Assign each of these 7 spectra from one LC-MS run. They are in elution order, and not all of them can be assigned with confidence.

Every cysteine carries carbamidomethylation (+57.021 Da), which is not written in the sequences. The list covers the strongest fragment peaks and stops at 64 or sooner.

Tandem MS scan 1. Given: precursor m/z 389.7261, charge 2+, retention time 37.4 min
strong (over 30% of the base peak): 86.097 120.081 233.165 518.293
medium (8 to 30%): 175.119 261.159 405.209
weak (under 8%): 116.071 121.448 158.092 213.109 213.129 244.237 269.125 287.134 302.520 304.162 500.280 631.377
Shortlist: none found

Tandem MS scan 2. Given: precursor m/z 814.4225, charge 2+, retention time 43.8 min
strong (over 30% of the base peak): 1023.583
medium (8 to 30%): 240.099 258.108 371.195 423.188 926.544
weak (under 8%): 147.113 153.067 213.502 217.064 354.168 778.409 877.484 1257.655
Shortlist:
- QELSM(+15.99)PPAIEAAQVK (0.90)
Mods: oxidation on M5
Chemical formula: C70H118N18O24S
Calculated mass: 1626.8287 Da
Residues whose order the peaks leave open: Q1-E2, S4-M5, P7-V14
Explained peaks: y1 (147.113), b2-18 (240.099), b2 (258.108), b3-17 (354.168), b3 (371.195), y9 (926.544), y10 (1023.583), y12 (1257.655)

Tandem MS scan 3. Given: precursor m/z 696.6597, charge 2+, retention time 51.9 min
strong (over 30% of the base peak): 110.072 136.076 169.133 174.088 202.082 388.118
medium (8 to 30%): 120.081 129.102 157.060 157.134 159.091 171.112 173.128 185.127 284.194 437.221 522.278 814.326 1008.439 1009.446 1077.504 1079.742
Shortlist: unassigned

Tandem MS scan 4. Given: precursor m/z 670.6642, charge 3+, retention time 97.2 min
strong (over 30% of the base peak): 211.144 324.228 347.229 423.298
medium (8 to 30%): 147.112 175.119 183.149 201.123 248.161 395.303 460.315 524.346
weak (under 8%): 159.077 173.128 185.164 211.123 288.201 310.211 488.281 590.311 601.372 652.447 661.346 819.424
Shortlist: not identified

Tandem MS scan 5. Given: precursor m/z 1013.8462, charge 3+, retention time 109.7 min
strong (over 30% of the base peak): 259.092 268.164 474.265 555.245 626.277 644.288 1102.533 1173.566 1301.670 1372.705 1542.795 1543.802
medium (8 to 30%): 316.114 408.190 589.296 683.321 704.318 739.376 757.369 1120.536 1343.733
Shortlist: no reliable match
Several fragments fit a peptide of similar m/z: GTEEGVAIGPLIDEDAVAKAGELVDDAVER [z=3] - y4 (474.265), y5 (589.296), b7 (644.288), y6 (704.318), b8 (757.369), y10 (1102.533), y12 (1301.670), y13 (1372.705)

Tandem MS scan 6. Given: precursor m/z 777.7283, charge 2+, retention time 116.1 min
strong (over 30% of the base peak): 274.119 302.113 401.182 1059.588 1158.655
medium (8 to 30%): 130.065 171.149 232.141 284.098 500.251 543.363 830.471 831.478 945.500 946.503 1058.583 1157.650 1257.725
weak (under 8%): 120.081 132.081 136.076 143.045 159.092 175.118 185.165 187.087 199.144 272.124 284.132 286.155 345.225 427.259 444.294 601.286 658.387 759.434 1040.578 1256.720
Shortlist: no peptide assigned

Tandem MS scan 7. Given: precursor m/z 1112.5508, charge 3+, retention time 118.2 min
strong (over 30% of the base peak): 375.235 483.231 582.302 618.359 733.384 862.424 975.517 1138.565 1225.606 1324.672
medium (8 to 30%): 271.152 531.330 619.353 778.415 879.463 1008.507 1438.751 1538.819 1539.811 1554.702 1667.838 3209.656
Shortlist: not identified
Several fragments fit a peptide of similar m/z: RNPDVPVTENDSTELETIVSYIEDSGVTVR [z=3] - b2 (271.152), y3 (375.235), b4 (483.231), b5 (582.302), y6 (618.359), y7 (733.384), y8 (862.424), b8 (879.463), y9 (975.517), b9 (1008.507), y11 (1225.606), y12 (1324.672), b14 (1554.702)

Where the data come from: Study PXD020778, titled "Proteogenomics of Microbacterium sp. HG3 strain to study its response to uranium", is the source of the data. The sample derives from Microbacterium sp. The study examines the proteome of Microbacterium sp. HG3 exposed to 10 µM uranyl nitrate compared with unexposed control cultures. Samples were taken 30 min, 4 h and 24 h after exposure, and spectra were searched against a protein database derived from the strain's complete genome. Conditions of this sample: strain: HG3. The protease used was trypsin. Spectrometer: Q Exactive HF.